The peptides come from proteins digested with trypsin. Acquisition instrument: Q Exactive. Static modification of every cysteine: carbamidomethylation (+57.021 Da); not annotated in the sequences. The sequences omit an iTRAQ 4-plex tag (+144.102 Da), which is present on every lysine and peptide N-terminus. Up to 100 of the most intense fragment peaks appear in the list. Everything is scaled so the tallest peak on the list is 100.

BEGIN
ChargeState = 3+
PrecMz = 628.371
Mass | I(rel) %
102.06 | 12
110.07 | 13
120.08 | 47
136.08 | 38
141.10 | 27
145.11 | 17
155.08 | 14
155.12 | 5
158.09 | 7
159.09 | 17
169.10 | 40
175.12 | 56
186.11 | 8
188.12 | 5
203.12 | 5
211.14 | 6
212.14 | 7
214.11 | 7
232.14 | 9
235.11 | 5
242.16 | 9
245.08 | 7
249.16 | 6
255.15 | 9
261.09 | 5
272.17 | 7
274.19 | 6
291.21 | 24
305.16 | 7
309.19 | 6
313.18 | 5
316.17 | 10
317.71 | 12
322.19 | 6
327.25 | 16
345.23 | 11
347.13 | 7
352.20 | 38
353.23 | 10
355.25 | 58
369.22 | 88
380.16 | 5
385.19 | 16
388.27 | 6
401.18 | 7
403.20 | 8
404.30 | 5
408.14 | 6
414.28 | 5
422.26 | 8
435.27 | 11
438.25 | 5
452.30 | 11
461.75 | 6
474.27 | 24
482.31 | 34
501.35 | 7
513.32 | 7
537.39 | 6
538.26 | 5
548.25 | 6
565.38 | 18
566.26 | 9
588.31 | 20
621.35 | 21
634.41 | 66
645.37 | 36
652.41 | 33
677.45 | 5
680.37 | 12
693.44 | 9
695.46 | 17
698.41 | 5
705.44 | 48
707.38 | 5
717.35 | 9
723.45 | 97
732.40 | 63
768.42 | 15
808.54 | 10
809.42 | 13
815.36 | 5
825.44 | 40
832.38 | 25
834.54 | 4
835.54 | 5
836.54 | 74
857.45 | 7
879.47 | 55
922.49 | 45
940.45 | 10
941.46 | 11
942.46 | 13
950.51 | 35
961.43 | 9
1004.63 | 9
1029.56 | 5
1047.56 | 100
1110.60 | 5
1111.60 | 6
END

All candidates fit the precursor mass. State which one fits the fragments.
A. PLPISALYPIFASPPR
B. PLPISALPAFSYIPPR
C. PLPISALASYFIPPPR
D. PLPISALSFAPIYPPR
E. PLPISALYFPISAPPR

Choice B (PLPISALPAFSYIPPR).

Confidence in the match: 99%
Assigned peaks:
- 120.08: immonium F
- 136.08: immonium Y
- 141.10: int(PA-CO)
- 145.11: cleaved tag
- 158.09: y1-NH3
- 169.10: int(PA)
- 175.12: y1
- 211.14: int(LP)
- 235.11: int(FS)
- 242.16: b1
- 255.15: y2-NH3
- 272.17: y2
- 316.17: int(PAF)
- 327.25: a2
- 352.20: y3-NH3
- 355.25: b2
- 369.22: y3
- 403.20: int(PAFS)
- 452.30: b3
- 482.31: y4
- 537.39: a4
- 565.38: b4
- 566.26: int(PAFSY)
- 634.41: b5-H2O
- 645.37: y5
- 652.41: b5
- 695.46: a6
- 705.44: b6-H2O
- 723.45: b6
- 732.40: y6
- 808.54: a7
- 836.54: b7
- 879.47: y7
- 950.51: y8
- 1004.63: b9
- 1029.56: y9-H2O
- 1047.56: y9